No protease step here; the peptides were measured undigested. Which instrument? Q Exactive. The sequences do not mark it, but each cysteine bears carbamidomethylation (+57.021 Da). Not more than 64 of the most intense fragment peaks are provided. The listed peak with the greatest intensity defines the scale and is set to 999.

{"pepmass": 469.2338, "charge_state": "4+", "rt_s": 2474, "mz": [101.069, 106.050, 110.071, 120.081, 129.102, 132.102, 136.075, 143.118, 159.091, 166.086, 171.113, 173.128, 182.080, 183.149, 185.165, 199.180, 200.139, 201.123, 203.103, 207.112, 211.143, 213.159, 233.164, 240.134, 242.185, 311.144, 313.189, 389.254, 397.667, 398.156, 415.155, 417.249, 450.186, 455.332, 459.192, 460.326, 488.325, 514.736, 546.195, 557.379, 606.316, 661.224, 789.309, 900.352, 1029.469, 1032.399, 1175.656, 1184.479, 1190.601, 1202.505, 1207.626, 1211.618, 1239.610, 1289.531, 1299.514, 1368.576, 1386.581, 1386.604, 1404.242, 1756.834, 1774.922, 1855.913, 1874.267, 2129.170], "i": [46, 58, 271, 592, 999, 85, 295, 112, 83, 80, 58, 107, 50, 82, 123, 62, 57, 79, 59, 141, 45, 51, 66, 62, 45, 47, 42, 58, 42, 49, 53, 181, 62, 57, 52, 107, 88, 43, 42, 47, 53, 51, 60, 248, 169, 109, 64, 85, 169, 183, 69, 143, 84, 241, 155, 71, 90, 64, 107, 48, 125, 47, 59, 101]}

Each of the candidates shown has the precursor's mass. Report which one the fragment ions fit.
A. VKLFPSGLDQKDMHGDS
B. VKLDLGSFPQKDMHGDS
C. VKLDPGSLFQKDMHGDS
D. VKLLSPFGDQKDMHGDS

A, VKLFPSGLDQKDMHGDS.

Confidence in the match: almost certain
Peak assignments: imm(F) at 120.08; imm(H) at 110.07; y8-NH3 at 900.35; y12 at 1289.53; y11 at 1202.51; y9 at 1032.40; a4 at 460.33; b4 at 488.33; y11-H2O at 1184.48; y13-H2O at 1368.58; y13 at 1386.60; y8-H2O(2+) at 450.19; y7 at 789.31; y1 at 106.05; internal KLF at 389.25; y4 at 415.16; y8(2+) at 459.19; y6 at 661.22; y16-H2O at 1756.83; imm(Q) at 101.07; b2-NH3 at 211.14; y5 at 546.20